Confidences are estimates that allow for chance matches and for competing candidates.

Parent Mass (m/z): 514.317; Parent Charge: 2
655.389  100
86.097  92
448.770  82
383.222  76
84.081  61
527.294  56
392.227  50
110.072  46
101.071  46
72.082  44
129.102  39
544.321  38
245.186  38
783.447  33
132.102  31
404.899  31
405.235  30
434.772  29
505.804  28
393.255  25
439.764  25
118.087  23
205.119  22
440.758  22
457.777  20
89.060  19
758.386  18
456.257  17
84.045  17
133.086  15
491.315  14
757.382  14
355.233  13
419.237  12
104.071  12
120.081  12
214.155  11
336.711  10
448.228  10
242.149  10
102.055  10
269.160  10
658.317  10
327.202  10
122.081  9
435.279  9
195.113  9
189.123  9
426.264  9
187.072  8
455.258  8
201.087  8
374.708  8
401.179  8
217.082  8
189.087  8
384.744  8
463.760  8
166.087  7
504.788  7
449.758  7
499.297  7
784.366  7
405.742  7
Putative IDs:
* REAVAKQLL [very high]
Modified residues: none | Elemental formula: C45H82N14O13 | Explained intensity: 57% | Bond coverage: 5 of 8 | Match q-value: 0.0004 | Protein match: DNA-directed RNA polymerase I subunit RPA1 (POLR1A, O95602) | Species: Homo sapiens
Annotation:
655.389  100 "b6"
86.097  92 "immonium L/I"
448.770  82 "b8^2"
383.222  76 "b7-18^2"
84.081  61 "immonium K-17"
527.294  56 "b5"
392.227  50 "b7^2"
110.072  46 "unassigned"
101.071  46 "immonium Q"
72.082  44 "immonium V"
129.102  39 "unassigned"
544.321  38 "unassigned"
245.186  38 "y2"
783.447  33 "b7"
132.102  31 "y1"
404.899  31 "unassigned"
405.235  30 "unassigned"
434.772  29 "unassigned"
505.804  28 "precursor-17^2"
393.255  25 "unassigned"
439.764  25 "b8-18^2"
118.087  23 "unassigned"
205.119  22 "unassigned"
440.758  22 "unassigned"
457.777  20 "unassigned"
89.060  19 "unassigned"
758.386  18 "unassigned"
456.257  17 "b4"
84.045  17 "immonium E-18"
133.086  15 "unassigned"
491.315  14 "unassigned"
757.382  14 "unassigned"
355.233  13 "y3-18"
419.237  12 "unassigned"
104.071  12 "unassigned"
120.081  12 "unassigned"
214.155  11 "internal QL-28"
336.711  10 "unassigned"
448.228  10 "unassigned"
242.149  10 "internal QL"
102.055  10 "immonium E"
269.160  10 "unassigned"
658.317  10 "unassigned"
327.202  10 "unassigned"
122.081  9 "unassigned"
435.279  9 "unassigned"
195.113  9 "unassigned"
189.123  9 "unassigned"
426.264  9 "unassigned"
187.072  8 "unassigned"
455.258  8 "unassigned"
201.087  8 "internal EA"
374.708  8 "unassigned"
401.179  8 "unassigned"
217.082  8 "unassigned"
189.087  8 "unassigned"
384.744  8 "unassigned"
463.760  8 "unassigned"
166.087  7 "unassigned"
504.788  7 "unassigned"
449.758  7 "unassigned"
499.297  7 "a5"
784.366  7 "unassigned"
405.742  7 "unassigned"

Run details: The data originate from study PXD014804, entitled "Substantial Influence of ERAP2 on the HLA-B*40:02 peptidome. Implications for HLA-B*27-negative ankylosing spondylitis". The material is from Homo sapiens. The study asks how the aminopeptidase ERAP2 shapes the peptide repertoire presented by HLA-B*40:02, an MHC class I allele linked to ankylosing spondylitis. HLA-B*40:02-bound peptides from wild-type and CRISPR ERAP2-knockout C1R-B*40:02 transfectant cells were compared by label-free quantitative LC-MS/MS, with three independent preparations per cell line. Experimental condition: strain: HMy2.C1R transfected with HLA-B*40:02; material: B lymphoblastoid cells; extract: HLA class I-bound peptides (W6/32 immunoaffinity, acid elution). The peptides under study were measured in the absence of a protease digestion step. Spectra were recorded on Q Exactive using HCD fragmentation.